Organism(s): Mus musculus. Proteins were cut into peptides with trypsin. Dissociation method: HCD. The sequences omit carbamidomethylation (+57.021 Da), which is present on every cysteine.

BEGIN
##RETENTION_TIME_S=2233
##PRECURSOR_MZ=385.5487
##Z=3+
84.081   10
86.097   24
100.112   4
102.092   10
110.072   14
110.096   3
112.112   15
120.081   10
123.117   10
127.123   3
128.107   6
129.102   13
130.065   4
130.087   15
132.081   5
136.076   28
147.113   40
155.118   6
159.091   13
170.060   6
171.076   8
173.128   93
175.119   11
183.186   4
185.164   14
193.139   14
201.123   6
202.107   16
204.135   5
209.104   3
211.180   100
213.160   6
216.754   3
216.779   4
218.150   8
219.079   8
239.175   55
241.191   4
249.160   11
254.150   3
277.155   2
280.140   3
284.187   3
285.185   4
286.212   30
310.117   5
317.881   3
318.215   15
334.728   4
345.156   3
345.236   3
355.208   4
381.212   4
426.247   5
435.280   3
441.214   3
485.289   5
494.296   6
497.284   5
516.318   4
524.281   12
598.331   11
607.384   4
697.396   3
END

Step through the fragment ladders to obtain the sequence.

The precursor at m/z 385.5487 with charge 3+ has a neutral mass of 1153.624 Da.

y ladder, starting at 19.018 for water plus a proton, read from the C-terminus:
y1 147.113: +128.095 = K
y2 218.150: +71.037 = A
y3 355.208: +137.058 = H
y4 426.247: +71.039 = A
y5 497.284: +71.037 = A
y6 598.331: +101.047 = T
y7 697.396: +99.065 = V
Gap from the last y ion to MH+: 457.24 = an unassigned stretch

That gives (457.24 Da)VTAAHAK; these steps do not settle the rest.

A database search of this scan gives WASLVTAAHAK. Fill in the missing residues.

457.24 = WASL (calculated 457.233)
The whole peptide comes to 1153.624 Da, against 1153.624 measured.

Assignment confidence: near certain, 99%
Interpreted peaks: 147.113 (y1); 218.150 (y2); 355.208 (y3); 426.247 (y4); 497.284 (y5); 598.331 (y6); 697.396 (y7); 345.156 (b3); 129.102 (y1-H2O); 130.087 (y1-NH3); 201.123 (y2-NH3); 84.081 (imm. K-NH3); 86.097 (imm. L/I); 110.072 (imm. H); 159.091 (imm. W)